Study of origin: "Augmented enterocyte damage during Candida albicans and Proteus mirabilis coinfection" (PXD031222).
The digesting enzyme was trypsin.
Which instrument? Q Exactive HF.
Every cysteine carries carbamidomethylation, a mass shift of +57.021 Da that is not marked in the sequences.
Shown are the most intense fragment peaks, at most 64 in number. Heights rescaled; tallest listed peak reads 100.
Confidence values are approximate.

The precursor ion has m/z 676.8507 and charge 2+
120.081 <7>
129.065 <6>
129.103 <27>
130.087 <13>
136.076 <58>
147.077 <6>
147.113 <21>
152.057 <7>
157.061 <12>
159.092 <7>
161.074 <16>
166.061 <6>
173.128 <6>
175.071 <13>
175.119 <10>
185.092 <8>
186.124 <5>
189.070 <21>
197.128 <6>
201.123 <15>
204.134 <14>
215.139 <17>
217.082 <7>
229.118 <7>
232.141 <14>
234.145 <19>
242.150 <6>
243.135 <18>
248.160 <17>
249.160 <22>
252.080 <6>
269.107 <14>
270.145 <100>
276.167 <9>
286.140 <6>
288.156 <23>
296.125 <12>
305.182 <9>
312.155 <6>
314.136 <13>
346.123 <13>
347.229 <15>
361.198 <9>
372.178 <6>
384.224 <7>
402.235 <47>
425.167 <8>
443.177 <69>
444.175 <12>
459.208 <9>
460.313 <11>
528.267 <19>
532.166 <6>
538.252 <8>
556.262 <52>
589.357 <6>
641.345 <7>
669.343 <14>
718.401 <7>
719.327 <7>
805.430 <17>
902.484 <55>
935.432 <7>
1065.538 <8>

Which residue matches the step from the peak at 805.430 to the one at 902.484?
The match is proline (P): gap 97.054, residue mass 97.053.

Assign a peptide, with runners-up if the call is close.
SSLYPSEEIISK [0.99]

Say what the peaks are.
129.103  y1-H2O
130.087  y1-NH3
136.076  immonium Y
147.077  a2
147.113  y1
157.061  b2-H2O
175.071  b2
234.145  y2
270.145  b3-H2O
288.156  b3
296.125  PSE-H2O internal
314.136  PSE internal
346.123  SEE internal
347.229  y3
372.178  EEI internal
443.177  PSEE internal
459.208  SEEI internal
460.313  y4
556.262  PSEEI internal
589.357  y5
669.343  PSEEII internal
718.401  y6
805.430  y7
902.484  y8
1065.538  y9

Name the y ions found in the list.
y1, y2, y3, y4, y5, y6, y7, y8 and y9.

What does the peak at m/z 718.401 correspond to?
The peak at m/z 718.401 belongs to y6, i.e. the last 6 residues (EEIISK), charge 1+.

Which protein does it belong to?
Putrescine-binding periplasmic protein (potD, B4EYH9, Proteus mirabilis), residues 311 to 322.

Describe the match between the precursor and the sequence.
Theory gives m/z 676.8508; the error is then -0.2 ppm.